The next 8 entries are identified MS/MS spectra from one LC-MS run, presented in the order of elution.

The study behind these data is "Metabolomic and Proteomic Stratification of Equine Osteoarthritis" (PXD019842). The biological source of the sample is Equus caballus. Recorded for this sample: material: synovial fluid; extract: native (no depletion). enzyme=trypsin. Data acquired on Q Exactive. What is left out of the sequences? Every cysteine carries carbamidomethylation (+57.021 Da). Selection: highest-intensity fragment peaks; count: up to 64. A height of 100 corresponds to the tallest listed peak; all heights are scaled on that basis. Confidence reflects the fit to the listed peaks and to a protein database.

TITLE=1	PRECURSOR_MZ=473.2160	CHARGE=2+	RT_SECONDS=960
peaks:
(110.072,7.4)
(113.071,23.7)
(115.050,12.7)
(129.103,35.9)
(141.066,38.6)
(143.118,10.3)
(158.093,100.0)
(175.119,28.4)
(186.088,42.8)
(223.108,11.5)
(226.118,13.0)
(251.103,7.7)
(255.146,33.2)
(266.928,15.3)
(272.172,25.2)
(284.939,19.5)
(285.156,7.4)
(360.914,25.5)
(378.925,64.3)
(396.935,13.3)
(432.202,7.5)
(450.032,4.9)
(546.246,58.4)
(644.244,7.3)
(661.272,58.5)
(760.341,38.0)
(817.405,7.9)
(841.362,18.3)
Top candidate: NAVDNCPR
Estimated confidence: firm
Formula: C36H60N14O14S; Error: +4.3 ppm; Measured neutral mass: 944.417 Da
Peaks accounted for:
158.09,a2
175.12,y1
186.09,b2
255.15,y2-17
272.17,y2
285.16,b3
432.20,y3
546.25,y4
644.24,y5-17
661.27,y5
760.34,y6

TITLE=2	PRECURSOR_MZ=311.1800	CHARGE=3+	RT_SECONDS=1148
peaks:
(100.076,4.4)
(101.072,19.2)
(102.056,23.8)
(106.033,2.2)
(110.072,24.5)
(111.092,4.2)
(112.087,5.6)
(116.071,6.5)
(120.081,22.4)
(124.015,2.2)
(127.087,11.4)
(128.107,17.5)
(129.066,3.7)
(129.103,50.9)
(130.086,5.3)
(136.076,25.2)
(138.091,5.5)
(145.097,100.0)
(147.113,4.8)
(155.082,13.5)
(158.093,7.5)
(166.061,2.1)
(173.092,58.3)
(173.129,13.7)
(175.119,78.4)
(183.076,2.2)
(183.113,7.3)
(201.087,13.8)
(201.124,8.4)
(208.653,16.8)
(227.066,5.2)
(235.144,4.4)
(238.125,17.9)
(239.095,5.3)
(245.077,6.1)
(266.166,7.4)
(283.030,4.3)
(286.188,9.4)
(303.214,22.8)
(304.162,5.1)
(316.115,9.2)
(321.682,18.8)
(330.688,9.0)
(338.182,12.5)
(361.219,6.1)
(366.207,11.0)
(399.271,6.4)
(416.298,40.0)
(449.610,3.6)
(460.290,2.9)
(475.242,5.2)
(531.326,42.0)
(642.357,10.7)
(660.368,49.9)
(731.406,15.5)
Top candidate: VTAEDLKR
Estimated confidence: firm
Formula: C39H70N12O14; Error: +5.1 ppm; Measured neutral mass: 930.518 Da
Peaks accounted for:
102.06,E immonium
112.09,R-17 immonium
145.10,internal-TA-28
155.08,internal-TA-18
158.09,y1-17
173.09,internal-TA
173.13,a2
175.12,y1
183.08,internal-AE-18
183.11,b2-18
201.09,internal-AE
201.12,b2
208.65,y3(2+)
227.07,internal-ED-18
245.08,internal-ED
266.17,y4(2+)
286.19,y2-17
303.21,y2
316.12,internal-AED
321.68,y5-18(2+)
330.69,y5(2+)
366.21,y6(2+)
399.27,y3-17
416.30,y3
531.33,y4
642.36,y5-18
660.37,y5
731.41,y6

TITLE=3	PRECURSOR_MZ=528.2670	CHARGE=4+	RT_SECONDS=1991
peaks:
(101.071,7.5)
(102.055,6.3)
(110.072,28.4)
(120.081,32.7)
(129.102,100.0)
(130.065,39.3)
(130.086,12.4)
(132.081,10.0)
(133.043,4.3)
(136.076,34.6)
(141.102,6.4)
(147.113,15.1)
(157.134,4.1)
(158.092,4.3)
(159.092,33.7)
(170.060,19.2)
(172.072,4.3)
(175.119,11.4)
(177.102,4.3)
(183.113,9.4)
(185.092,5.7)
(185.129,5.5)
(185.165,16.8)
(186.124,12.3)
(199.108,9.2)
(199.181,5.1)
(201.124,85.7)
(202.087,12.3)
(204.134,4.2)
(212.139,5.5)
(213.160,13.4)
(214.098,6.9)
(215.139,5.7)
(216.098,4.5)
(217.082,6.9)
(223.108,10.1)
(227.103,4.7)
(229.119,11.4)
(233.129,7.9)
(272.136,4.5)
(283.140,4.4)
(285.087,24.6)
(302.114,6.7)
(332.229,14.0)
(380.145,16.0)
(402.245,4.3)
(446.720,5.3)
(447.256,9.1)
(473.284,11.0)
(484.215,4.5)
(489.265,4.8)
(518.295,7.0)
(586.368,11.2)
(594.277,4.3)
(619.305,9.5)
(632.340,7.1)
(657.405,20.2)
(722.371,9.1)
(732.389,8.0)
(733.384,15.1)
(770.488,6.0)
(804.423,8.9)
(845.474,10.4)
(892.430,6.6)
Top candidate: WDPYKQGFGNIATNADGKK
Estimated confidence: good
Formula: C95H140N26O29; Error: +5.2 ppm; Measured neutral mass: 2109.039 Da
Peaks accounted for:
101.07,Q immonium
120.08,F immonium
129.10,y1-18
130.09,y1-17
136.08,Y immonium
147.11,y1
159.09,W immonium
302.11,b2
332.23,y3
447.26,y4
518.30,y5
632.34,y6
733.38,y7
804.42,y8

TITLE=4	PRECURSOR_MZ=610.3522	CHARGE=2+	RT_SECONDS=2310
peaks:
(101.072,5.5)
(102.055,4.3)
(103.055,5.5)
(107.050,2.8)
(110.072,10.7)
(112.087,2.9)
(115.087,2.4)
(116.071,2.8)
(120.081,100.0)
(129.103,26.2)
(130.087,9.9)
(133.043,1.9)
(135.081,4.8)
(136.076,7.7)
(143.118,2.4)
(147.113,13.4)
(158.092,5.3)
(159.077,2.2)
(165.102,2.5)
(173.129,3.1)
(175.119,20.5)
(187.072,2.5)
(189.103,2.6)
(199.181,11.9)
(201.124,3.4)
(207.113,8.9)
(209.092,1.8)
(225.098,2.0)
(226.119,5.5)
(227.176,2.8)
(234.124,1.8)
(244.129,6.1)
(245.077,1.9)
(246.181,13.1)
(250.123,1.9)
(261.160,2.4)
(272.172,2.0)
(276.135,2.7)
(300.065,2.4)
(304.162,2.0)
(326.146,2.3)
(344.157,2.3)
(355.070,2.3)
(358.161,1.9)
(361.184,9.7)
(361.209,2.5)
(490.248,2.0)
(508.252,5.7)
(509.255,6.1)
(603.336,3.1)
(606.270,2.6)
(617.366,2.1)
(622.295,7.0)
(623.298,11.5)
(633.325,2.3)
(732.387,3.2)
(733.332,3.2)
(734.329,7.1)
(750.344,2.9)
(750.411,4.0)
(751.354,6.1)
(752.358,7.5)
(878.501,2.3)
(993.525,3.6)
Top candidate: LLDKFLEDVK
Estimated confidence: firm
Formula: C57H94N12O17; Error: +3.2 ppm; Measured neutral mass: 1218.690 Da
Peaks accounted for:
102.06,E immonium
120.08,F immonium
129.10,y1-18
130.09,y1-17
147.11,y1
199.18,a2
227.18,b2
244.13,internal-DK
245.08,internal-ED
246.18,y2
261.16,internal-FL
358.16,internal-LED
361.21,y3
490.25,y4
603.34,y5
617.37,b5
732.39,y6-18
750.41,y6
878.50,y7
993.53,y8

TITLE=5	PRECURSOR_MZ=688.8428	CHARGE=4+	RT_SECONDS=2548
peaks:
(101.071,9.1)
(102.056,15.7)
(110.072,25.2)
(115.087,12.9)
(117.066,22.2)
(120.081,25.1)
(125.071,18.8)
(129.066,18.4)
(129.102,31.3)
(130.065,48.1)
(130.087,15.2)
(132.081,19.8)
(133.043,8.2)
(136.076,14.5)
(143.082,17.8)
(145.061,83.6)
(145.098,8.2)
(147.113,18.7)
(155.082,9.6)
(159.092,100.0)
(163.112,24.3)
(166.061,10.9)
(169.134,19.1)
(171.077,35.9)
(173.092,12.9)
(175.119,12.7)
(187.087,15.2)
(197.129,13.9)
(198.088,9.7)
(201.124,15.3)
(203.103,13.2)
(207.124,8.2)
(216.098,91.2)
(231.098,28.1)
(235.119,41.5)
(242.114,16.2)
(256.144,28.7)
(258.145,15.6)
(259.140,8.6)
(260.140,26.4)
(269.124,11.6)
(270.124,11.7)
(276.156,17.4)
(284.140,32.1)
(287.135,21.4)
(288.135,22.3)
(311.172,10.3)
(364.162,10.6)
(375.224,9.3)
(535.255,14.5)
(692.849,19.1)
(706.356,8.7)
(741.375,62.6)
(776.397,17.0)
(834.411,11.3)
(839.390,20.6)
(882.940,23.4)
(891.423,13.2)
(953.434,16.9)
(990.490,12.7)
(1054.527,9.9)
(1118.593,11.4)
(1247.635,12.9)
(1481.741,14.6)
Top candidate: SGAAATWTELPWPHEKVDGALCVEK
Estimated confidence: firm
Formula: C123H186N32O38S; Error: +3.4 ppm; Measured neutral mass: 2751.342 Da
Peaks accounted for:
101.07,internal-GA-28
102.06,E immonium
110.07,H immonium
115.09,internal-AA-28
117.07,a2
129.07,internal-GA
129.10,y1-18
130.09,y1-17
133.04,C(cam) immonium
143.08,internal-AA
145.06,b2
145.10,internal-AT-28
147.11,y1
155.08,internal-AT-18
159.09,W immonium
173.09,internal-AT
198.09,b3-18
203.10,internal-TE-28
207.12,internal-PH-28
216.10,b3
231.10,internal-TE
235.12,internal-PH
256.14,internal-PW-28
258.15,y2-18
259.14,a4
260.14,internal-TW-28
269.12,b4-18
270.12,internal-TW-18
276.16,y2
284.14,internal-PW
287.14,b4
288.14,internal-TW
364.16,internal-PHE
375.22,y3
535.26,y4
692.85,y12(2+)
706.36,internal-PHEKVD
741.38,y13(2+)
776.40,y7
834.41,y14(2+)
882.94,y15(2+)
891.42,y8
990.49,y9
1054.53,y18(2+)
1118.59,y10
1247.64,y11
1481.74,y13

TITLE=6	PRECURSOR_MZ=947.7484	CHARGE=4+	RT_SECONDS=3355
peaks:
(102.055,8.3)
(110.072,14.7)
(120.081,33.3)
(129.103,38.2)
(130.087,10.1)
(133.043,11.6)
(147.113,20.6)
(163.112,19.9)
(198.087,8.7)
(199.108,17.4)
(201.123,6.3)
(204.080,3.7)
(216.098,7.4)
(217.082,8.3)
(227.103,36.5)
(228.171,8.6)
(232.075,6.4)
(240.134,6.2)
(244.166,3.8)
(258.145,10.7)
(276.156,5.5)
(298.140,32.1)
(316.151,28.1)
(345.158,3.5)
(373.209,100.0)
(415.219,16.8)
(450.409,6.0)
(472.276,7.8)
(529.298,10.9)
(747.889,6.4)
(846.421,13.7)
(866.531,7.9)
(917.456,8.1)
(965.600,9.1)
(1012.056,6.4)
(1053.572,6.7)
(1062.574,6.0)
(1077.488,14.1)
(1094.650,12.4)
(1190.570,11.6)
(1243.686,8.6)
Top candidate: DTVVKPLLVELEGIEKEETFNTLLCASETGVPEK
Estimated confidence: good
Formula: C167H275N39O58S; Error: +4.1 ppm; Measured neutral mass: 3786.964 Da
Peaks accounted for:
102.06,E immonium
120.08,F immonium
129.10,y1-18
130.09,y1-17
133.04,C(cam) immonium
147.11,y1
198.09,internal-NT-18
199.11,internal-PE-28
201.12,internal-TV
204.08,internal-CA-28
216.10,internal-NT
217.08,b2
227.10,internal-PE
228.17,internal-VK
232.08,internal-CA
258.15,y2-18
276.16,y2
298.14,b3-18
316.15,b3
345.16,internal-LCA
373.21,y3
415.22,b4
472.28,y4
529.30,y5
846.42,y8
866.53,b8
917.46,y9
965.60,b9
1053.57,b19-17(2+)
1077.49,y10
1094.65,b10
1190.57,y11

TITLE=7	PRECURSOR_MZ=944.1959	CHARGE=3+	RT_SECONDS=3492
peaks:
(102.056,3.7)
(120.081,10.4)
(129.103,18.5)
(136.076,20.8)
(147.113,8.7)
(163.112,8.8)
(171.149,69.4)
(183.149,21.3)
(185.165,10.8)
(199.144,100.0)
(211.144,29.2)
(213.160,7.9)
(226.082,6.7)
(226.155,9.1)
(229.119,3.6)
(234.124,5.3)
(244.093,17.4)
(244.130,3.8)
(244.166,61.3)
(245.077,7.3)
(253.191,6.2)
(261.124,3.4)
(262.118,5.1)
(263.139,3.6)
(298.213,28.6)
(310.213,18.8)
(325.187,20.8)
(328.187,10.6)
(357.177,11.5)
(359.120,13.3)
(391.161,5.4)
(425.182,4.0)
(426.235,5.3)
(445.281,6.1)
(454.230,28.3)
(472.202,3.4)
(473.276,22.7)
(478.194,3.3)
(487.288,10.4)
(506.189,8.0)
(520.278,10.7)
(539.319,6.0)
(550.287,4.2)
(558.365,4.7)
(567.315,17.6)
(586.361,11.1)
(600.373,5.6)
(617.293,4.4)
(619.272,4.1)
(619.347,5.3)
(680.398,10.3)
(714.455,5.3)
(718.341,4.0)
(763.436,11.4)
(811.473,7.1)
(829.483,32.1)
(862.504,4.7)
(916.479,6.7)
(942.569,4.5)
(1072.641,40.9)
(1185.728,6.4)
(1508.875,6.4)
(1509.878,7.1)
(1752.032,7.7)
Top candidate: VVVLDENFYPLNELIPLVYIKDPK
Estimated confidence: firm
Formula: C136H212N28O37; Error: +3.2 ppm; Measured neutral mass: 2829.566 Da
Peaks accounted for:
102.06,E immonium
120.08,F immonium
129.10,y1-18
136.08,Y immonium
147.11,y1
171.15,a2
183.15,internal-PL-28
185.17,internal-VL-28
199.14,b2
211.14,internal-PL
213.16,internal-VL
226.08,internal-EN-18
226.16,y2-18
229.12,internal-LD
234.12,internal-NF-28
244.09,internal-EN
244.13,internal-KD
244.17,y2
245.08,internal-DE
261.12,internal-YP
262.12,internal-NF
263.14,internal-VY
298.21,b3
310.21,internal-PLV
325.19,internal-PLN
328.19,internal-VLD
357.18,internal-LNE
359.12,internal-DEN
391.16,internal-ENF
425.18,internal-NFY
454.23,internal-PLNE
472.20,internal-LDEN
473.28,internal-PLVY
487.29,y4
506.19,internal-DENF
520.28,internal-YIKD
567.32,internal-PLNEL
586.36,internal-PLVYI
600.37,y5
680.40,internal-PLNELI
714.46,internal-PLVYIK
763.44,y6
862.50,y7
916.48,b8
1072.64,y9
1185.73,y10
1752.03,y15

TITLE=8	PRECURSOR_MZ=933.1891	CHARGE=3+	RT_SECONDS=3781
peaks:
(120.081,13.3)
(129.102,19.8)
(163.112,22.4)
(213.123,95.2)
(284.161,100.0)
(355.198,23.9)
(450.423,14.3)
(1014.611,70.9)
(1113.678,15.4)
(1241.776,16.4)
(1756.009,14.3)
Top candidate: (+42.01)-AVAAGPSFWLGNETLKVPLALFALNR
Estimated confidence: good
Formula: C132H205N33O34; Error: +4.6 ppm; Measured neutral mass: 2796.545 Da
Peaks accounted for:
120.08,F immonium
213.12,b2
284.16,b3
355.20,b4
1014.61,y9
1113.68,y10
1241.78,y11
1756.01,y16